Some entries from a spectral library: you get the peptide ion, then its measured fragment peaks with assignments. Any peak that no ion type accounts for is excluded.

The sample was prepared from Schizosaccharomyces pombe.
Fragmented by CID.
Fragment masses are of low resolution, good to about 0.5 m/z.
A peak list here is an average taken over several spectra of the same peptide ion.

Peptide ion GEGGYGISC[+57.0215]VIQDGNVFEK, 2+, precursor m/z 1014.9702
423.3 20 y(3)
616.3 39 b(7)-H2O
617.4 9 b(7)-H2O 13C
693.4 45 y(6)
694.5 9 y(6) 13C
808.4 37 y(7)
809.4 9 y(7) 13C
863.3 9 b(9)-H2O
865.2 7 y(15)^2
912.8 7 y(17)-H2O^2
918.4 11 y(8)-H2O
919.4 37 y(8)-NH3
920.4 11 y(8)-NH3 13C
922.2 19 y(17)^2
936.4 35 y(8)
937.5 11 y(8) 13C
980.3 17 b(10)
1049.5 52 y(9)
1050.4 19 y(9) 13C
1075.4 20 b(11)-H2O
1076.4 8 b(11)-H2O 13C
1093.4 15 b(11)
1094.5 6 b(11) 13C
1148.5 18 y(10)
1149.5 9 y(10) 13C
1203.5 7 b(12)-H2O
1221.5 15 b(12)
1222.6 6 b(12) 13C
1291.6 6 y(11)-NH3
1308.6 29 y(11)
1309.6 14 y(11) 13C
1318.6 6 b(13)-H2O
1336.5 25 b(13)
1337.5 12 b(13) 13C
1377.5 6 y(12)-H2O
1378.5 7 y(12)-NH3
1395.6 100 y(12)
1396.6 49 y(12) 13C
1508.7 9 y(13)
1509.7 6 y(13) 13C
1565.6 24 y(14)
1566.7 12 y(14) 13C
1588.7 8 b(16)-H2O
1589.7 9 b(16)-H2O 13C
1606.6 19 b(16)
1607.7 13 b(16) 13C
1882.7 8 b(18)
1883.8 8 b(18) 13C
Est. probability: 99%

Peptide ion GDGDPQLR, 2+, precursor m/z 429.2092
173.0 6 b(2)
175.2 4 y(1)
257.2 4 y(4)^2
288.2 3 y(2)
327.0 45 b(4)-H2O
343.2 3 y(6)^2
345.0 32 b(4)
420.2 72 parent-H2O^2
513.3 100 y(4)
514.4 3 y(4) 13C
628.4 4 y(5)
665.2 3 b(7)-H2O
683.2 5 b(7)
685.2 19 y(6)
Est. probability: 99%